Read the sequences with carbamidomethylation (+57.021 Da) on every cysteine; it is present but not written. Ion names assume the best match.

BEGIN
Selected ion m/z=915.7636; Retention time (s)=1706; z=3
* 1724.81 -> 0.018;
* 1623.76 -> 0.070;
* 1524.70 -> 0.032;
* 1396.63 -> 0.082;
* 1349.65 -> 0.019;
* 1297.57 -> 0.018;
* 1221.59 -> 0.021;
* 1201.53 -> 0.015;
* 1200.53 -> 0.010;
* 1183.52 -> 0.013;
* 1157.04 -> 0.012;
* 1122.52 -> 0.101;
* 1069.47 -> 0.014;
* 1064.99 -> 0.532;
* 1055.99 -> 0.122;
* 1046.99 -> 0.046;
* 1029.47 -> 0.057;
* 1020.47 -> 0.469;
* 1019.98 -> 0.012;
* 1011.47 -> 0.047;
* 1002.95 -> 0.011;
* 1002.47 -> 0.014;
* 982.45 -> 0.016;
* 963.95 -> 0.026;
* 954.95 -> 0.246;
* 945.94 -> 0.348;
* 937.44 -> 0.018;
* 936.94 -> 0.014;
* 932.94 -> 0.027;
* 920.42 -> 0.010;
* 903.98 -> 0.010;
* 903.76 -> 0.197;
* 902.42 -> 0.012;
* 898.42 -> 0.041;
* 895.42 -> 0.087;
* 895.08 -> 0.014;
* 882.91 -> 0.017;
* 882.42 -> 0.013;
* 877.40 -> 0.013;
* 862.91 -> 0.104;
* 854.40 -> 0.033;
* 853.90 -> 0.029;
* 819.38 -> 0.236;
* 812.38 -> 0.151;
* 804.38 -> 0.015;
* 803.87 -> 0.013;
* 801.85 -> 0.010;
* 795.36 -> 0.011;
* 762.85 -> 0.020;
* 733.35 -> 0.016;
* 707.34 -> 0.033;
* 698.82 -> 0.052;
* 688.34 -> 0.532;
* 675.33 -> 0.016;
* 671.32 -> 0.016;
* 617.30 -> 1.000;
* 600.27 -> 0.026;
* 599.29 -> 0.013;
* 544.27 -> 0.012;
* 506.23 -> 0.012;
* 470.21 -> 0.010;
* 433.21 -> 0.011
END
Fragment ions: y4 at 433.21 | y6 +PS at 617.30 | y7 +A at 688.34 | y8 +M at 819.38 | y9 +T at 920.42 | y11 +TT at 1122.52 | y12 +V at 1221.59 | y13 +Q at 1349.65 | y13 2+ at 675.33 | y17 2+ at 882.42 | y20 2+ +STS at 1019.98 | b7 at 544.27 | b8 +Y at 707.34 | b10 +ST at 895.42 | b11 +S at 982.45 | b12 +S at 1069.47 | b13 +N at 1183.52 | b14 +N at 1297.57 | b15 +V at 1396.63 | b16 +Q at 1524.70 | b17 +V at 1623.76 | b18 +T at 1724.81 | y6-H2O at 599.29 | y6-NH3 at 600.27 | y7-NH3 at 671.32 | y9-H2O at 902.42 | y20-NH3 2+ at 1011.47 | y24-NH3 2+ at 1200.53 | b10-H2O at 877.40 | y17 2+ iso1 at 882.91
Likeliest peptide: TGGLGASYSTSSNNVQVTTTMAPSSNGR
Est. probability: 0.99
Formula: C110H181N35O45S
Mass error: +0.7 ppm
Backbone bonds with an ion: 16 of 27
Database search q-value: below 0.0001
Protein: Staphylococcal secretory antigen ssaA2 (ssaA2, Q99RX4)
Residues: 126-153

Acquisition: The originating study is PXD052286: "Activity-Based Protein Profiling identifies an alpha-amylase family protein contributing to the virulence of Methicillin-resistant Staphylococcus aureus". Sample organism: Staphylococcus aureus. Activity-based protein profiling was used to find active retaining glycosidases in methicillin-resistant Staphylococcus aureus as possible drug targets. Live USA300 JE2 cells were labelled with a cocktail of three biotinylated glycosidase probes or with DMSO vehicle, in three biological replicates, and the probe-bound proteins were enriched on streptavidin and identified by LC-MS/MS. Candidate enzymes were then tested by CRISPRi silencing for growth, biofilm formation and virulence. Experimental condition: strain: USA300 JE2; material: cells; medium: tryptic soy agar with 100 mM MgCl2; time: 24 h growth; extract: streptavidin enrichment of probe-labelled proteins. Proteins were cut into peptides with trypsin. Fragmentation was carried out by CID, with LTQ Orbitrap as the instrument.